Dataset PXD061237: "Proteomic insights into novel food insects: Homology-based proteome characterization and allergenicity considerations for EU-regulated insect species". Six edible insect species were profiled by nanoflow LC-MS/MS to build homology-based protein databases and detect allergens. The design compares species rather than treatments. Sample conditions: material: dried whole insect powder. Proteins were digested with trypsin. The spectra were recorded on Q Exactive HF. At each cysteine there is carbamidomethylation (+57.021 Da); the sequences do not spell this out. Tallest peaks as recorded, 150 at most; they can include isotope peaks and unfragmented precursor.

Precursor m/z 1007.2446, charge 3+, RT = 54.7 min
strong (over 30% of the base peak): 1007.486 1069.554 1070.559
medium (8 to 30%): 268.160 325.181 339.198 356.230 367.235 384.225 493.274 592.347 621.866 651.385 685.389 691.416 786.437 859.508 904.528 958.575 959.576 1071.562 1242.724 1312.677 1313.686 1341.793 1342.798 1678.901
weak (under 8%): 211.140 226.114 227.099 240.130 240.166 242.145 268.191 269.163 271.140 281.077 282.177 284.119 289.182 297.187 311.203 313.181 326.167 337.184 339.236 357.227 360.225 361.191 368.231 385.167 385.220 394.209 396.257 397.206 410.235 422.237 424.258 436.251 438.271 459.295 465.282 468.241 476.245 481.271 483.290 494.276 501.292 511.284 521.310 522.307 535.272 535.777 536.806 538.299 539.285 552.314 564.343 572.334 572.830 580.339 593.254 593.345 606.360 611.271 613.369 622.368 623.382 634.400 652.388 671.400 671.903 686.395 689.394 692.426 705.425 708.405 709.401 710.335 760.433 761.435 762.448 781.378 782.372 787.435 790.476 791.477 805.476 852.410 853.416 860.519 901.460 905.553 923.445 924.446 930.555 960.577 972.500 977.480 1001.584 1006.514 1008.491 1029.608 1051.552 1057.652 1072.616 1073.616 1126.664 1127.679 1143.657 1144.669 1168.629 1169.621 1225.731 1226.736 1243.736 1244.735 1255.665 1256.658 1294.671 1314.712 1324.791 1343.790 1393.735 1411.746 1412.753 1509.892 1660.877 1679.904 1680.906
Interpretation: AAAGLPAVGPVPAAVVPAVVGSVPADTPEVAAAK, probability 0.99
Molecular formula: C137H227N35O41
Calculated monoisotopic mass: 3018.6754 Da
Mass error: +12.1 ppm
Bond coverage: 23 of 33
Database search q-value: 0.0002
Protein match: Cuticle protein 18.7 (P82165)
Precursor neutral mass: 3018.712 Da
Order not fixed by the main ion series: A1-G4, P6-A7, P10-V11, P17-A18, P28-E29, A31-K34
Marked peaks: 271.140 b4+, 356.230 a5+, 360.225 y4+, 367.235 int(AVVP), 384.225 b5+, 397.206 int(PEVA), 422.237 int(PAVGP), 424.258 int(PAVVG), 438.271 int(PAAVV), 459.295 y5+, 521.310 int(PAVGPV), 539.285 int(PEVAAA), 552.314 b7+, 611.271 int(PADTPE), 651.385 b8+, 652.388 b8+ isotope, 685.389 y7+, 686.395 y7+ isotope, 708.405 b9+, 786.437 y8+, 787.435 y8+ isotope, 901.460 y9+, 904.528 b11+, 972.500 y10+, 1001.584 b12+, 1051.552 y11-H2O+, 1069.554 y11+, 1070.559 y11+ isotope, 1071.562 y11+ 2nd isotope, 1072.616 b13+, 1073.616 b13+ isotope, 1143.657 b14+, 1144.669 b14+ isotope, 1168.629 y12+, 1242.724 b15+, 1243.736 b15+ isotope, 1244.735 b15+ 2nd isotope, 1255.665 y13+, 1256.658 y13+ isotope, 1294.671 y14-H2O+, 1312.677 y14+, 1313.686 y14+ isotope, 1341.793 b16+, 1342.798 b16+ isotope, 1343.790 b16+ 2nd isotope, 1393.735 y15-H2O+, 1411.746 y15+, 1412.753 y15+ isotope, 1509.892 b18+, 1660.877 y18-H2O+, 1678.901 y18+, 1679.904 y18+ isotope, 1680.906 y18+ 2nd isotope